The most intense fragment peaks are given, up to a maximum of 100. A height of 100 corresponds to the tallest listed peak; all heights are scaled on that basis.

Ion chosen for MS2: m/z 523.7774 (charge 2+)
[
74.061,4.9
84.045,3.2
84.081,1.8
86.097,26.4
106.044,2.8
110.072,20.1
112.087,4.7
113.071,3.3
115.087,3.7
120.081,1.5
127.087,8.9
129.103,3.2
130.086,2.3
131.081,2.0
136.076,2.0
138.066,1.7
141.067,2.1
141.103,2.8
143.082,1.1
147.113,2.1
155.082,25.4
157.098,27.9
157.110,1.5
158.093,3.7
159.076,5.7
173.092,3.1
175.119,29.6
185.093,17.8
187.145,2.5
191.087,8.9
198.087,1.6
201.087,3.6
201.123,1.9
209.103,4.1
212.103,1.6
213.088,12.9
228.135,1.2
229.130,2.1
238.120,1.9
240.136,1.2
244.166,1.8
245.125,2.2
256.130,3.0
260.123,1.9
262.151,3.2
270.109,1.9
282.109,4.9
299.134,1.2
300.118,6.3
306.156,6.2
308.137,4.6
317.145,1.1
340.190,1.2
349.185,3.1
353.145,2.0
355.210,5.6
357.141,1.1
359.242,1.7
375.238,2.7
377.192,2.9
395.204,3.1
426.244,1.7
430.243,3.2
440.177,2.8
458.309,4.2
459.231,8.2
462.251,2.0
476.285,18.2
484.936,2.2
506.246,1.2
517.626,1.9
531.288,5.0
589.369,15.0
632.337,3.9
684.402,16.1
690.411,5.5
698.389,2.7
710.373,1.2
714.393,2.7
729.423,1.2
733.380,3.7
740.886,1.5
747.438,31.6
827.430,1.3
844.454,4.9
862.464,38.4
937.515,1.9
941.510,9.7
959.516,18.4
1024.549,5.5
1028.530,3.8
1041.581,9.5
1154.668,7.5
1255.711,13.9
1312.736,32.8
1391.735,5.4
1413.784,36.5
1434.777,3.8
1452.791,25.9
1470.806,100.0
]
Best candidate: SPDGTITLSR, near certain
Mods: none | Molecular formula: C43H75N13O17 | Theoretical neutral mass: 1045.5404 Da | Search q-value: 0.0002 | Protein: General stress protein 16U (yceD3, A0ABY3YYY0) | Location: 55-64 | Species: Streptomyces rimosus | Neutral mass: 1045.540 Da
Annotated peaks: y1 175.119, y2 262.151, y3 375.238, y4 476.285, y5 589.369, y6 690.411, y7 747.438, y8 862.464, y9 959.516, b2 185.093, b3 300.118, b4 357.141, y1-H2O 157.110, y1-NH3 158.093, y2-NH3 245.125, y7-H2O 729.423, y8-H2O 844.454, y9-H2O 941.510, b3-H2O 282.109, b5-H2O 440.177, a2 157.098, int PDG 270.109, imm(T) 74.061, imm(L/I) 86.097, imm(R-NH3) 112.087

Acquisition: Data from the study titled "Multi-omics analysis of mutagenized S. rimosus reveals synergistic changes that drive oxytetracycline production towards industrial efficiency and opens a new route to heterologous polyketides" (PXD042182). Organism(s): Streptomyces rimosus subsp. rimosus. Peptides were generated by digestion with trypsin. Data acquired on Q Exactive HF. Fragment peaks have been charge-reduced to 1+ wherever their charge could be determined.